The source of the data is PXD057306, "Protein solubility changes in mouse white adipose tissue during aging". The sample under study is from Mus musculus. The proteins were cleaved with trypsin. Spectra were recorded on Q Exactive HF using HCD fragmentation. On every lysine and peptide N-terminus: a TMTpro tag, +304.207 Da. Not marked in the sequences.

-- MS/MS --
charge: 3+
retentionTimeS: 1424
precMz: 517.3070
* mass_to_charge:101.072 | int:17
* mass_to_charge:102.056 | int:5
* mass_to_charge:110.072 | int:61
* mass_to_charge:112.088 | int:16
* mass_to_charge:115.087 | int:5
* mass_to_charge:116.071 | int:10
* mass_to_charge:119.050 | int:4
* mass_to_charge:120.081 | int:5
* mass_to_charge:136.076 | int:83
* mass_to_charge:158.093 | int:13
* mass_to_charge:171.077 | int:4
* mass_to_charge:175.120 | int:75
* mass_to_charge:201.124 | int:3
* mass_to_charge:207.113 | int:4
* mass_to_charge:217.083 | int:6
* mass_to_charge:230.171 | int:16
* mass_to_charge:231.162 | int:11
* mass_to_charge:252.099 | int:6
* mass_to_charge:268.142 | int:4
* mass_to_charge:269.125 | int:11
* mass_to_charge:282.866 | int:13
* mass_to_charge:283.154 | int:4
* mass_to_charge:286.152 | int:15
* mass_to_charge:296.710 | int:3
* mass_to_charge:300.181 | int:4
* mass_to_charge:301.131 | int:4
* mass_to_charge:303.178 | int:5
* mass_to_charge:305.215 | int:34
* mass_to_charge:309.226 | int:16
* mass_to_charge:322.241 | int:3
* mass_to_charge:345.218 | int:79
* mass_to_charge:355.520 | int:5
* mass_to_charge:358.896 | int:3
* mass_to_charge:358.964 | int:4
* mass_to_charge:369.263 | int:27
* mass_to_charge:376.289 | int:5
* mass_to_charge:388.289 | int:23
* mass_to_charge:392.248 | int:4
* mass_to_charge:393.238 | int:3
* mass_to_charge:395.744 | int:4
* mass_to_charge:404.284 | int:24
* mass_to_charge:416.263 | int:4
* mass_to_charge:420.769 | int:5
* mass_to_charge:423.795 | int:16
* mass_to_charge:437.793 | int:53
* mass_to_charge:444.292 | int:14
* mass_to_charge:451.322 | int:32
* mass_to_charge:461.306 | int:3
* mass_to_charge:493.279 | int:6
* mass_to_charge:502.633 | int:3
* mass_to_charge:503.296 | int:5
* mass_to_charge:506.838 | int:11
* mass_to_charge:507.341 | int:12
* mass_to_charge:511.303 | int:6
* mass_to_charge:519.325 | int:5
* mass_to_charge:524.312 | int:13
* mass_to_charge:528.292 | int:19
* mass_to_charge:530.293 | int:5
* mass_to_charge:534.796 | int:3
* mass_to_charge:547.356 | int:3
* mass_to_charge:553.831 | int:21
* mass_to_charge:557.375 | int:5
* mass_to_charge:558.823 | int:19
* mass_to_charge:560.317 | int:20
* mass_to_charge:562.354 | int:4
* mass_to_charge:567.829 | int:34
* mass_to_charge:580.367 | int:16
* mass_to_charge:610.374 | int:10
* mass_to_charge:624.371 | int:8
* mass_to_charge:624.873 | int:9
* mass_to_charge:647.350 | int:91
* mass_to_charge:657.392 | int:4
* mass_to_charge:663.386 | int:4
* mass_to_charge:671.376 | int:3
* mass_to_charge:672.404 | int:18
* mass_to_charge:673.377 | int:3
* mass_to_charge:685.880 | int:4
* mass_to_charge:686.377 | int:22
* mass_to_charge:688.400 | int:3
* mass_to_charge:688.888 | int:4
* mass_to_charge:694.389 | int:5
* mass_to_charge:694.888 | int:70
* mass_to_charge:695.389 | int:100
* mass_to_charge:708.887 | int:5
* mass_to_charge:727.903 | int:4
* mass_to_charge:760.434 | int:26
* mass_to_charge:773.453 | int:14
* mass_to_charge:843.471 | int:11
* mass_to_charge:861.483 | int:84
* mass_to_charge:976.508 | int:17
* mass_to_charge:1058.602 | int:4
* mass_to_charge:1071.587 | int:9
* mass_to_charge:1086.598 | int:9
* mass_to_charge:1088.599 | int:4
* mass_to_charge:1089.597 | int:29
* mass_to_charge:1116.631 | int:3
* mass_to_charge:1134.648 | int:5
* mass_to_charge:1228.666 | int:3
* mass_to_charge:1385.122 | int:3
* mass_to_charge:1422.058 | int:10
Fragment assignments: 175.120 y1 +R; 303.178 y2 +Q; 416.263 y3 +L; 503.296 y4 +S; 560.317 y5 +G; 647.350 y6 +S; 760.434 y7 +I; 861.483 y8 +T; 976.508 y9 +D; 1089.597 y10 +L; 231.162 b1²⁺ +R; 345.218 b3²⁺ +LD; 395.744 b4²⁺ +T; 524.312 b7²⁺ +ISG; 1134.648 b8 +S; 567.829 b8²⁺; 624.371 b9²⁺ +L; 688.400 b10²⁺ +Q; 158.093 y1-NH3; 286.152 y2-NH3; 843.471 y8-H2O; 1071.587 y10-H2O; 557.375 b2-NH3; 672.404 b3-NH3; 773.453 b4-NH3; 1116.631 b8-H2O; 558.823 b8-H2O²⁺; 511.303 precursor-H2O³⁺; 101.072 immonium Q; 112.088 immonium R-NH3; 305.215 tag ion; 624.873 b9²⁺ M+1
Peptide call: RLDTISGSLQR
Confidence: secure
Modified residues: only the fixed ones; Chemical formula: C59[13C]7H117N19[15N]2O21; Share of listed intensity explained: 44%; Bonds covered: 10 of 10; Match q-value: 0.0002; Protein's organism: Mus musculus; Neutral mass: 1548.899 Da; Residues whose order the peaks leave open: none